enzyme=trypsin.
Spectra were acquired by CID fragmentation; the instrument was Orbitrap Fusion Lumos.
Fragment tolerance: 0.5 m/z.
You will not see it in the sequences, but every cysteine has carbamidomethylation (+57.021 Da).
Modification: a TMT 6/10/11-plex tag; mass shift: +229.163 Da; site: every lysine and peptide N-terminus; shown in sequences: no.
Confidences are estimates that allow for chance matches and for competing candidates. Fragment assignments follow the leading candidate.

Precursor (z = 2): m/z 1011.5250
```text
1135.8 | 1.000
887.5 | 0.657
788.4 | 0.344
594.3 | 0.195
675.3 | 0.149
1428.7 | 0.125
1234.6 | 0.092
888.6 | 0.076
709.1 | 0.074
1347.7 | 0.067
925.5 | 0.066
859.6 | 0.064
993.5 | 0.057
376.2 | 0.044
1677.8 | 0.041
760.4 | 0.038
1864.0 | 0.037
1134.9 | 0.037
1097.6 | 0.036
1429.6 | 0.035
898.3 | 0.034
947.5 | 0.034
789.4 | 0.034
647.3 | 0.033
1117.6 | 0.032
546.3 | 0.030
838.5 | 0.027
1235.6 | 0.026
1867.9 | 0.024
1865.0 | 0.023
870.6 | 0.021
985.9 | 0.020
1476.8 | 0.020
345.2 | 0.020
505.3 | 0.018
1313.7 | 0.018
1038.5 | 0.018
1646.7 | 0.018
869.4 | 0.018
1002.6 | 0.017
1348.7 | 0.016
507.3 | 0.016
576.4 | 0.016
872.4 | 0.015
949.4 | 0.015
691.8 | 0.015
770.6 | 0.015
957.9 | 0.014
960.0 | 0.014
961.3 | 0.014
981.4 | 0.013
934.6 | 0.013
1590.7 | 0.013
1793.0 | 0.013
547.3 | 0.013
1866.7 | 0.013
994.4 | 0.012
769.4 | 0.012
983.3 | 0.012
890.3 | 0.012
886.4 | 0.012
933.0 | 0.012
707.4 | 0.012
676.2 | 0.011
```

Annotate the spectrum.
1135.8 (y8), 887.5 (b6), 788.4 (b5), 594.3 (y3), 675.3 (b4), 1428.7 (b11), 1234.6 (y9), 888.6 (b6 iso1), 1347.7 (y10), 925.5 (y6), 859.6 (a6), 376.2 (y1), 1677.8 (y13), 760.4 (a5), 1097.6 (b8), 1429.6 (b11 iso1), 789.4 (b5 iso1), 647.3 (a4), 1117.6 (y8-H2O), 546.3 (b3), 838.5 (y5), 1235.6 (y9 iso1), 1476.8 (y11), 1646.7 (b13), 869.4 (b6-H2O), 1348.7 (y10 iso1), 507.3 (y2), 547.3 (b3 iso1), 676.2 (b4 iso1)

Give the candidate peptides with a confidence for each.
1. DSNELVPLSEDSMK (almost certain, 99%)

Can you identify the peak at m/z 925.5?
The signal at m/z 925.5 is annotated y6: the last 6 residues (SEDSMK), charge 1+.